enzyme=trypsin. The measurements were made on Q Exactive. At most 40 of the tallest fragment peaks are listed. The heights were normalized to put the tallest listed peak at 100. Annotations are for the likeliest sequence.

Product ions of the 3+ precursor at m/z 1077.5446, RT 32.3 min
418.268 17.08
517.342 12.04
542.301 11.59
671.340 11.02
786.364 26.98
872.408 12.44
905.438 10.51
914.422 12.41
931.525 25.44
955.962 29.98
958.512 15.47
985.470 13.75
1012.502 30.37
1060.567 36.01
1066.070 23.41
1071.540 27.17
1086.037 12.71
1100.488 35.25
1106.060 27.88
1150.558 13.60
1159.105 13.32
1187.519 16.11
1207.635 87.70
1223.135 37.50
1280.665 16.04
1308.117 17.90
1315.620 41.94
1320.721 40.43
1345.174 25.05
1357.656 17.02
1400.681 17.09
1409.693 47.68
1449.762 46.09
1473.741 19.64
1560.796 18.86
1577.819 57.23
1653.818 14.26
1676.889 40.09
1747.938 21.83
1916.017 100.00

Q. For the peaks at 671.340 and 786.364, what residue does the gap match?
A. A residue mass of 115.027, that of aspartate (D), matches the observed gap of 115.024.

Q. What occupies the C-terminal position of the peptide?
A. Lysine, i.e. K.

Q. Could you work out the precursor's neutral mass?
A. Using (m/z − 1.00728) × 3, the mass is 3229.612 Da.

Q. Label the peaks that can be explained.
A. 418.268 y_4, 671.340 b_6, 786.364 b_7, 914.422 b_9, 931.525 y_9, 955.962 b_19^2, 958.512 y_18^2, 985.470 b_10, 1012.502 b_20^2, 1060.567 y_10, 1066.070 y_20^2, 1071.540 precursor-18^3, 1086.037 b_21^2, 1100.488 b_11, 1150.558 b_22^2, 1159.105 y_22^2, 1187.519 b_12, 1207.635 y_11, 1223.135 y_24^2, 1308.117 b_25^2, 1315.620 b_13, 1320.721 y_12, 1345.174 y_26^2, 1357.656 b_26^2, 1400.681 y_27-18^2, 1409.693 y_27^2, 1449.762 y_13, 1473.741 y_28^2, 1560.796 y_14-17, 1577.819 y_14, 1653.818 b_17, 1676.889 y_15, 1747.938 y_16, 1916.017 y_18

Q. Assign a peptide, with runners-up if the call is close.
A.
1) GNIKEEDGAADSKPAAVQEIFESNNVVALSK [99%]

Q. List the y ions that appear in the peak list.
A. y4, y9, y10, y11, y12, y13, y14, y15, y16, y18, y20, y22, y24, y26, y27 and y28.